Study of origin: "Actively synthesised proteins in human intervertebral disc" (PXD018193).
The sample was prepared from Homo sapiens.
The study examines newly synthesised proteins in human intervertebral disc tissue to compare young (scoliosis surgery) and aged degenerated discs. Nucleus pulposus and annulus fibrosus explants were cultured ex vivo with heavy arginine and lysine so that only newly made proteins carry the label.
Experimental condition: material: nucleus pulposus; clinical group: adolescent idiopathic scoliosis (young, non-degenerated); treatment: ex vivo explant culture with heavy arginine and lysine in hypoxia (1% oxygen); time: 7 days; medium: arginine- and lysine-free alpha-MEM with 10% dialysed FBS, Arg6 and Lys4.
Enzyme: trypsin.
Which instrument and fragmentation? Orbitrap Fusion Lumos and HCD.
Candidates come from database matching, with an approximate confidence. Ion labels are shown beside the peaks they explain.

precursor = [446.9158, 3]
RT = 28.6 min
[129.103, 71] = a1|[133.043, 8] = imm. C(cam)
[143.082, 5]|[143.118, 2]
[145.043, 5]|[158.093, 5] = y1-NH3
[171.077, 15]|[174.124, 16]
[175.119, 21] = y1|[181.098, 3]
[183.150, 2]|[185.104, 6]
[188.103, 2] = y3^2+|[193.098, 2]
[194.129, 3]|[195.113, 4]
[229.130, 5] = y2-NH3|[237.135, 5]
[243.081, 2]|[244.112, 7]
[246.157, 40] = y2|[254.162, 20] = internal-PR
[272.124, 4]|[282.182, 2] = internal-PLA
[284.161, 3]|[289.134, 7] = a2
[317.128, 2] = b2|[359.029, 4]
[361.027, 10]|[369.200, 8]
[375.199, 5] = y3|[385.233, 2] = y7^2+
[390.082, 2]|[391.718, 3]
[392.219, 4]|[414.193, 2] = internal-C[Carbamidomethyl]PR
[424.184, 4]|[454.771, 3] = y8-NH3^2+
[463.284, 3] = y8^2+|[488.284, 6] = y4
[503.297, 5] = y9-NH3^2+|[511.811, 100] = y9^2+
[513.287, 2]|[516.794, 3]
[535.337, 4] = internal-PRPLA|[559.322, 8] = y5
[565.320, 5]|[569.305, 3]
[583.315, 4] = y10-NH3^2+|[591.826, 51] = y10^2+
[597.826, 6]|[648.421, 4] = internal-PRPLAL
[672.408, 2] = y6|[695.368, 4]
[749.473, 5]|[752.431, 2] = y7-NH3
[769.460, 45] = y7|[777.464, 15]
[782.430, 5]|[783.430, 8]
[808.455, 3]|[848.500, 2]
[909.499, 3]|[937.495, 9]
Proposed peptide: [Carbamidomethyl]-VC[Carbamidomethyl]PRPLALEAR - 0.90
Modified residues: carbamidomethylation on the N-terminus and carbamidomethylation on C2 | Error: +1.3 ppm | Share of listed intensity explained: 69% | Backbone bonds with an ion: 10 of 10 | Protein: Cartilage intermediate layer protein 2 (CILP2, Q8IUL8) | Species: Homo sapiens | Order not shown by the fragments: none